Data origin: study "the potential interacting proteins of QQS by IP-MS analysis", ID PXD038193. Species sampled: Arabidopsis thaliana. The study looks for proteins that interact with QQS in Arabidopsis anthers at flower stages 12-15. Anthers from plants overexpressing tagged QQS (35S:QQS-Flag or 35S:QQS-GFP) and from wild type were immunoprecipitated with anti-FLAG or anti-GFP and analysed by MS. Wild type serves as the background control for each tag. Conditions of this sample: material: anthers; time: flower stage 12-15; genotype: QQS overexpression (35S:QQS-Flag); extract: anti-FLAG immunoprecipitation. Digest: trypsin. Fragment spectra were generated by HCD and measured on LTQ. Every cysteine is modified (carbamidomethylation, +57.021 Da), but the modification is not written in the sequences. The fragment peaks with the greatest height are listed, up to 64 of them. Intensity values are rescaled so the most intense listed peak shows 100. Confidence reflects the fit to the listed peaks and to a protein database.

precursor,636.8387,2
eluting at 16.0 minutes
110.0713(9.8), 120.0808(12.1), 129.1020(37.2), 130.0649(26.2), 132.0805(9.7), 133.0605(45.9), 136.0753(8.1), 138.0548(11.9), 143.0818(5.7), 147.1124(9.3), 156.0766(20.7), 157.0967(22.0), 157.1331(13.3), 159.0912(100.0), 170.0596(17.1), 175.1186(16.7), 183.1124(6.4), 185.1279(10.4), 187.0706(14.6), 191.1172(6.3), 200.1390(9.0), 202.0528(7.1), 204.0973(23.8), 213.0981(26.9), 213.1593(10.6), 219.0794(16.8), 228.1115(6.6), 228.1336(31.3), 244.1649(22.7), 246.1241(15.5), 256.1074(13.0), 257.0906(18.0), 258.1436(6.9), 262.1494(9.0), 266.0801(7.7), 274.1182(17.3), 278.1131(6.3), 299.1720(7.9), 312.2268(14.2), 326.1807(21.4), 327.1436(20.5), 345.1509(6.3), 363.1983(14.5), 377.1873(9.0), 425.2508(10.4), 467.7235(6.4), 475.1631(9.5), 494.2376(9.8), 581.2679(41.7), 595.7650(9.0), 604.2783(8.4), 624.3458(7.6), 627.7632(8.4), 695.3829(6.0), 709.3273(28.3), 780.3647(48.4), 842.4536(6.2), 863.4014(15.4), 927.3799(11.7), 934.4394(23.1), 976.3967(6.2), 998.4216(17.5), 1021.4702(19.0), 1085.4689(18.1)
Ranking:
1) GVAFANKPAAAAAN: fairly confident
Molecular formula: C56H89N17O17
Precursor mass error: +0.5 ppm
Bonds covered: 4 of 13
Order not shown by the fragments: G1-V2, F4-A12
Annotation:
| m/z | ion |
|---|---|
| 120.0808 | imm. F |
| 129.1020 | a2 |
| 133.0605 | y1 |
| 157.0967 | b2 |
| 187.0706 | y2-NH3 |
| 200.1390 | a3 |
| 204.0973 | y2 |
| 228.1336 | b3 |